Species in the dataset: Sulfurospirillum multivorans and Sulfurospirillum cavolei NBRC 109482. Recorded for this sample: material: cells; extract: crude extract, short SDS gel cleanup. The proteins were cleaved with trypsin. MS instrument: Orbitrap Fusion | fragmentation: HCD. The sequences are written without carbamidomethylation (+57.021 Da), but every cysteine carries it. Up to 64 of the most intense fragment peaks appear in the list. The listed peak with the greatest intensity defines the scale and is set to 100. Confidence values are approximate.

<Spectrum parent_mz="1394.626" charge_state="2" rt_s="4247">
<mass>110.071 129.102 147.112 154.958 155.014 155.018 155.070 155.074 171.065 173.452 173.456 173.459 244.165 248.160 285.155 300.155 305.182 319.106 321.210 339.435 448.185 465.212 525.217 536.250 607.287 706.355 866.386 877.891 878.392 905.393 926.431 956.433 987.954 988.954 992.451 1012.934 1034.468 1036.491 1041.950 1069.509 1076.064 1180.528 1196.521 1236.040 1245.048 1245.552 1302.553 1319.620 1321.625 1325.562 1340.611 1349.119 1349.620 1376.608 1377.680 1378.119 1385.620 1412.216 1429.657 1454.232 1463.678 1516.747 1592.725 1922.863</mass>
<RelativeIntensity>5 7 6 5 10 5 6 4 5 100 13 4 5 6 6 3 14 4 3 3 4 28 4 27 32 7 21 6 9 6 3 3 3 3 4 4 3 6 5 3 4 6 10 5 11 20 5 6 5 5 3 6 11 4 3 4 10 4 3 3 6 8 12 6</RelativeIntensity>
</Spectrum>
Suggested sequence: LADETFELDRCIECGICVAACGTK
Probability: 99%
Modifications: only the fixed ones | Elemental formula: C114H186N32O41S4 | Matched intensity: 52% | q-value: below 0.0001
Assigned peaks: 147.112: y1; 248.160: y2; 305.182: y3; 465.212: y4; 536.250: y5; 607.287: y6; 706.355: y7; 866.386: y8; 1036.491: y10; 1196.521: y11; 1325.562: y12; 877.891: y15++; 1180.528: y20++; 1245.048: y21++; 1302.553: y22++; 300.155: b3; 1034.468: b9; 1463.678: b12; 1592.725: b13; 905.393: b15++; 1922.863: b16; 1041.950: b17++; 129.102: y1-H2O; 448.185: y4-NH3; 1236.040: y21-H2O++; 1385.620: precursor-H2O++; 319.106: int. CGT; 878.392: y15++ iso1; 1245.552: y21++ iso1